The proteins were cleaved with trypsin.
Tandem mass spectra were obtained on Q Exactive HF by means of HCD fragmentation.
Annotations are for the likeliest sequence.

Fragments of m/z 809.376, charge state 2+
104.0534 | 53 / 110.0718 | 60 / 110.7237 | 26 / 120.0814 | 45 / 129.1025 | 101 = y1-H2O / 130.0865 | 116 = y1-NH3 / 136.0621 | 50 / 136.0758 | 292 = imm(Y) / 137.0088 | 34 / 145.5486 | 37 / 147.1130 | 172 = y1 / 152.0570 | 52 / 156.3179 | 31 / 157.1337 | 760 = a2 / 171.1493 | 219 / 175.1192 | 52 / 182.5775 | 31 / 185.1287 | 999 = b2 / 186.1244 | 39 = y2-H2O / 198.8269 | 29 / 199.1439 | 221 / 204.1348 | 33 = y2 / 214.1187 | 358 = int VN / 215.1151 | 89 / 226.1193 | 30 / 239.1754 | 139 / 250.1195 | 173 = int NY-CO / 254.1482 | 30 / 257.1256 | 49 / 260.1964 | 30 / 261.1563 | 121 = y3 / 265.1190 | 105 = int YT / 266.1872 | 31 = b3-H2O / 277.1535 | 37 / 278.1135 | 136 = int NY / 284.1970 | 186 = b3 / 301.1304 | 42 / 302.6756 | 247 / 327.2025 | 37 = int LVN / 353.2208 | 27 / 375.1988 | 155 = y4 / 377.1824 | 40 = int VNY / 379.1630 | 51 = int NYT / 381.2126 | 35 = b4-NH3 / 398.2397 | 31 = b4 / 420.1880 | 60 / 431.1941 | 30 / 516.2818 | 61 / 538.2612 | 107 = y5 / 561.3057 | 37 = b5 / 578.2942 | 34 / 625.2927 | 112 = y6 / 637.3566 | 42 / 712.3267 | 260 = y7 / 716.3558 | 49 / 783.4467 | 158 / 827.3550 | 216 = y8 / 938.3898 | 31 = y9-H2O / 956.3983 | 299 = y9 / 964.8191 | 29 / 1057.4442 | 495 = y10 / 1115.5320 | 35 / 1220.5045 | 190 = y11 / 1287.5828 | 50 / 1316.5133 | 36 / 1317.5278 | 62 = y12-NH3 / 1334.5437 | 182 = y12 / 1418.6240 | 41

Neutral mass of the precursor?
Computed: 1616.737 Da. Method: (m/z − 1.00728) × 2.

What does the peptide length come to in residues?
15 residues.

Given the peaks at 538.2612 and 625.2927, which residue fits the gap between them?
gap=87.0315; residue=serine (S); residue mass=87.0320

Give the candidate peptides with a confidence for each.
ALVNYTEDSSYNGGK
Estimated probability: 99%

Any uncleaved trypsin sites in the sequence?
There are none.

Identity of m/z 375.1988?
m/z 375.1988 is labelled y4, which refers to the last 4 residues (NGGK), charge 1+.